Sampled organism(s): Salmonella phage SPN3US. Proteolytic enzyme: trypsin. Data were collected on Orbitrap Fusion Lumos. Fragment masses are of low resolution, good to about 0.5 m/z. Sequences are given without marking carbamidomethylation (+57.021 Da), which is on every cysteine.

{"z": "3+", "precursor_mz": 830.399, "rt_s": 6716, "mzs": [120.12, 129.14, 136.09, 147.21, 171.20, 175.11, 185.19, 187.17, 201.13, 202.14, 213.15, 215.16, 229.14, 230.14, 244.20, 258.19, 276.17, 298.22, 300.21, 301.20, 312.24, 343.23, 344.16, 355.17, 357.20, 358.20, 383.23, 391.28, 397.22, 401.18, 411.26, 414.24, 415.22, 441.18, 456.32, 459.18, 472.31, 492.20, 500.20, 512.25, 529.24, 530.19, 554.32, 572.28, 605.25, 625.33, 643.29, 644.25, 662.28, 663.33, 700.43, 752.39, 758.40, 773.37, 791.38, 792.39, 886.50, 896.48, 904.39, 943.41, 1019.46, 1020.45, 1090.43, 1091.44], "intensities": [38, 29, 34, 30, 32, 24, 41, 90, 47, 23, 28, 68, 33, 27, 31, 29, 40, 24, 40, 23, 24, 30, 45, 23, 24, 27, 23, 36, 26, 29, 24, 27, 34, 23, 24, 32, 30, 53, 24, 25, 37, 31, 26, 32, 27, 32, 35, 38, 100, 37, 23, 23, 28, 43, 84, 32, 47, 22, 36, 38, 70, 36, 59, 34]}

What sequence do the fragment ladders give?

Precursor m/z 830.399 at 3+ works out to 2488.175 Da neutral mass.

Stepping through the y ions from the C-terminus, beginning from water plus a proton (19.018):
y1 147.21: +128.19 = K/Q
y2 276.17: +128.96 = E
y3 391.28: +115.11 = D
y4 492.20: +100.92 = T
y5 605.25: +113.05 = L/I
y6 662.28: +57.03 = G
y7 791.38: +129.10 = E
y8 904.39: +113.01 = L/I
y9 1019.46: +115.07 = D
y10 1090.43: +70.97 = A
Gap from the last y ion to MH+: 1398.75 = a stretch of undetermined residues

The b series goes from the N-terminus, and its starting value is a proton (1.007):
b2 215.16: +214.15 = maybe D + V, or L/I + T; order not shown
b3 344.16: +129.00 = E
b4 459.18: +115.02 = D
b5 572.28: +113.10 = L/I
b6 643.29: +71.01 = A
b7 758.40: +115.11 = D
b9 943.41: +185.01 = maybe A + N, or G + K/Q; order not shown

The complement of y 1090.43 lies 456.35 from b 943.41: a stretch of undetermined residues

Sequence with mass gaps: (214.15 Da)EDLAD(185.01 Da)(456.35 Da)ADLEGLTDE(K/Q). L is written for L/I.

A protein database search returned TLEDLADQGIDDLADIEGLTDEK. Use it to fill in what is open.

The gap of 214.15 is TL, calculated 214.132.
The gap of 185.01 is QG, calculated 185.080.
The gap of 456.35 is IDDL, calculated 456.222.
Calculated mass 2488.170 Da; observed 2488.175 Da.

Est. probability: 99%
Annotated peaks:
129.14,y1-H2O+
147.21,y1+
187.17,a2+
215.16,b2+
258.19,y2-H2O+
276.17,y2+
344.16,b3+
391.28,y3+
441.18,b4-H2O+
459.18,b4+
492.20,y4+
554.32,b5-H2O+
572.28,b5+
605.25,y5+
625.33,b6-H2O+
643.29,b6+
644.25,b12++ or y6-H2O+
662.28,y6+
663.33,y6+ 13C
700.43,b13++
758.40,b7+
791.38,y7+
792.39,y7+ 13C
904.39,y8+
943.41,b9+
1019.46,y9+
1020.45,y9+ 13C
1090.43,y10+
1091.44,y10+ 13C